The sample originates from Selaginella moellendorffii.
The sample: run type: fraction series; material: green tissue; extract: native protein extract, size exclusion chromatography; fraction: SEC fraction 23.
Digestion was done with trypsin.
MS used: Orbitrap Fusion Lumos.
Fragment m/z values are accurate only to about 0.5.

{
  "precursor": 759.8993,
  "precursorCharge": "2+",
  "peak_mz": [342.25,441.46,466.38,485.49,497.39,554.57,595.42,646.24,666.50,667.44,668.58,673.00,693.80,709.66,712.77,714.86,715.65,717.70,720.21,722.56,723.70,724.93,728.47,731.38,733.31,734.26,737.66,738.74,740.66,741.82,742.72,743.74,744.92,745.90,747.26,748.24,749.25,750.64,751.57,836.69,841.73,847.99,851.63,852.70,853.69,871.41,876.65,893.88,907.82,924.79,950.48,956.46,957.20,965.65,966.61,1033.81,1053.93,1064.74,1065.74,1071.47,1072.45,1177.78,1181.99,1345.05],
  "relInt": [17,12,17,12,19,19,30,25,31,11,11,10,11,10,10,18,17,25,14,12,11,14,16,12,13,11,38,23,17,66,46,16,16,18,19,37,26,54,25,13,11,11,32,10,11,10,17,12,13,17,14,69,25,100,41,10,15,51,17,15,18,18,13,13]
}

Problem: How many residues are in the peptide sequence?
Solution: 13 amino acid residues.

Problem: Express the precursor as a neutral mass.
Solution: The value is 1517.784 Da, the product of (m/z − 1.00728) and 2.

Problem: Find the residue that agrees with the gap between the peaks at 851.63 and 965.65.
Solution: Spacing 114.02 -> asparagine (N), residue mass 114.04.

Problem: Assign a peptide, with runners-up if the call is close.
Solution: IDILVNNAAEQYR (confident)

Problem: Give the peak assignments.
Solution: 965.65 [y8+]; 750.64 [parent-H2O++]; 1064.74 [y9+]; 966.61 [y8+ iso1]; 737.66 [y6+]; 851.63 [y7+]; 666.50 [y5+]; 595.42 [y4+]; 646.24 [y11++]; 738.74 [y6+ iso1]; 554.57 [b5+]; 1177.78 [y10+]; 924.79 [b9+]; 342.25 [b3+]; 1065.74 [y9+ iso1]; 466.38 [y3+]; 836.69 [b8-NH3+]; 853.69 [b8+]; 667.44 [y5+ iso1]; 852.70 [y7+ iso1]

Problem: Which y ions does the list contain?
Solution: y3, y4, y5, y6, y7, y8, y9, y10 and y11.

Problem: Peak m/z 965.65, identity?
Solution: That's y8+ at m/z 965.65, in other words the last 8 residues (NNAAEQYR), charge 1+.

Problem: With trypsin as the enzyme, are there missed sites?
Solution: The peptide contains none.

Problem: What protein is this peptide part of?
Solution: Uncharacterized protein (SELMODRAFT_230991, D8R7X1), residues 111 to 123 (other genes whose proteins hold it: 1).